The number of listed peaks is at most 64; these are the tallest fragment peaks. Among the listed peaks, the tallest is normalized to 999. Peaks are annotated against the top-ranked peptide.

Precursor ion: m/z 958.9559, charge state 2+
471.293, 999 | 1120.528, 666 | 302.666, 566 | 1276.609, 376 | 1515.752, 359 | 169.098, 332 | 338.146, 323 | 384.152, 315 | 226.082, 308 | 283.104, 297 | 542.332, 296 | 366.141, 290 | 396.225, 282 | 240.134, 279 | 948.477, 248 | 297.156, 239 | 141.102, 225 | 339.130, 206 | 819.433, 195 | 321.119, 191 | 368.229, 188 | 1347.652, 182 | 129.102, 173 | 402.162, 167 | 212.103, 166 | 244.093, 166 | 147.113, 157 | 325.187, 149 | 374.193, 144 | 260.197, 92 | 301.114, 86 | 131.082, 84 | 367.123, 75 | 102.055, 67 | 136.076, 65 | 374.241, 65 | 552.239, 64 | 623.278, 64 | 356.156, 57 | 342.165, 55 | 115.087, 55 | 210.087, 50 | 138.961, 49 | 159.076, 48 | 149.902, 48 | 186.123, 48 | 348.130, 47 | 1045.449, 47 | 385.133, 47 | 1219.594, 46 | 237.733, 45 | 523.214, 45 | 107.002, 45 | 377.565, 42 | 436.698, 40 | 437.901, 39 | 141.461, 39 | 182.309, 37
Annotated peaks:
- a_1, 102.055
- y_1-H2O, 129.102
- int. GT-CO, 131.082
- imm. Y, 136.076
- int. PA-CO, 141.102
- y_1, 147.113
- int. GT, 159.076
- int. PA, 169.098
- int. PN, 212.103
- b_2-H2O, 226.082
- int. PAA, 240.134
- b_2, 244.093
- y_2, 260.197
- b_3-H2O, 283.104
- int. PAAG, 297.156
- b_3, 301.114
- int. PNL, 325.187
- y_3, 374.241
- b_4-H2O, 384.152
- b_4-NH3, 385.133
- int. APNL, 396.225
- b_4, 402.162
- y_4, 471.293
- y_5, 542.332
- b_6-H2O, 552.239
- b_7-H2O, 623.278
- y_8, 819.433
- y_9, 948.477
- y_11, 1120.528
- y_12, 1219.594
- y_13, 1276.609
- y_14, 1347.652
- y_16, 1515.752
Putative IDs:
#1 ENGTPAAGVGDEGGYAPNLK | 99%
Modifications: none
Mass error: +3.2 ppm
Bonds covered: 14 of 19
Measured neutral mass: 1915.897 Da
Order taken from the database: E1-N2, P5-A6, G10-D11, G13-Y15

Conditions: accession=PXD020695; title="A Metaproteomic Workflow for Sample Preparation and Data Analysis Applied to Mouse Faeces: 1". Sample details: organism: mouse gut metagenome; material: faeces. Proteins were subjected to digestion with trypsin. MS2 spectra: HCD, acquired on Q Exactive HF.